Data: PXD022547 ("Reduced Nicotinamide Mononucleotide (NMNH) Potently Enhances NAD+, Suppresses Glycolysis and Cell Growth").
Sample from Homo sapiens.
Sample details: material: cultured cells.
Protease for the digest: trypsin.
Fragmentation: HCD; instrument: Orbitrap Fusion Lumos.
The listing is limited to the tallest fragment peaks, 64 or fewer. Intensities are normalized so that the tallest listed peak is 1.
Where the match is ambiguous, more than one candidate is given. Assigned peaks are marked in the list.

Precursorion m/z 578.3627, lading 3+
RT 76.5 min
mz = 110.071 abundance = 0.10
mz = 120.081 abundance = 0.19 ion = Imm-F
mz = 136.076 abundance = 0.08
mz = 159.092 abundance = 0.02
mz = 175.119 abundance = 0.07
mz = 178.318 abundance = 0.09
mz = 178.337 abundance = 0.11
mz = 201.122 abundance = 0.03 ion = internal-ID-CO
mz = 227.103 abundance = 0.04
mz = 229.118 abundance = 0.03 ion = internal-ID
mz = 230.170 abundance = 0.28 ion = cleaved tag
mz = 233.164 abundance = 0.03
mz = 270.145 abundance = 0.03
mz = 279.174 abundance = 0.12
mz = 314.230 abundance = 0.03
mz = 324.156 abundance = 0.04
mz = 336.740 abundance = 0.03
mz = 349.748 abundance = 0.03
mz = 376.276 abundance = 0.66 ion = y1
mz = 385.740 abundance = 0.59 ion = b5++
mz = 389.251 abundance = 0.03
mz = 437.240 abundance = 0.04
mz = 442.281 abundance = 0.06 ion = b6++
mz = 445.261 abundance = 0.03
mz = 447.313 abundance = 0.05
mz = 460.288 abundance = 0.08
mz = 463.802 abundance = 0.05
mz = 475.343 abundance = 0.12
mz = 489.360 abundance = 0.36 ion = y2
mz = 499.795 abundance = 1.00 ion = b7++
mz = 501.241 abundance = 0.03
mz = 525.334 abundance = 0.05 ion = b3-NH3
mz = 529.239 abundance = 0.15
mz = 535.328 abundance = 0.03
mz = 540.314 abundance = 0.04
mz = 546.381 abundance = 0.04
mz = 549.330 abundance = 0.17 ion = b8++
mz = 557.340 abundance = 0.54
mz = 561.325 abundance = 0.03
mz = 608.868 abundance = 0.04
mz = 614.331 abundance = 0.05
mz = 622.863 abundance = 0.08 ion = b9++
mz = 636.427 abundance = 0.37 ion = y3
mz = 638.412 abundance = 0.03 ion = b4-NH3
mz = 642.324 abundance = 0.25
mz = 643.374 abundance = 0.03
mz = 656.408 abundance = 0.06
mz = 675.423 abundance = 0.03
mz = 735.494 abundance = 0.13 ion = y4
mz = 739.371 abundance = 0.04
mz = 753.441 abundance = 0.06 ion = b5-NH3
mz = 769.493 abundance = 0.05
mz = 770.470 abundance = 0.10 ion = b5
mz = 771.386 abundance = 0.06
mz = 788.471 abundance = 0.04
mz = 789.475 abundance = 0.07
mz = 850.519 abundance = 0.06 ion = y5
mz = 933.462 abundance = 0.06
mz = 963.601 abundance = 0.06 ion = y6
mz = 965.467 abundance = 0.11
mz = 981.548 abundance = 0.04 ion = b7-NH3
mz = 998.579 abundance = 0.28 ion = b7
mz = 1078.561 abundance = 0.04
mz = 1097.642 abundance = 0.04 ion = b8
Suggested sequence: [TMT6plex]-RGVIDLDVFLK[TMT6plex], probability 99%
Elemental formula: C75[13C]8H139N17[15N]2O20; Mass error: +0.6 ppm; Protein: Tumor susceptibility gene 101 protein (TSG101, Q99816); Position in protein: 351-361; Protein's organism: Homo sapiens; Precursor neutral mass: 1732.066 Da; Order not fixed by the main ion series: R1-D5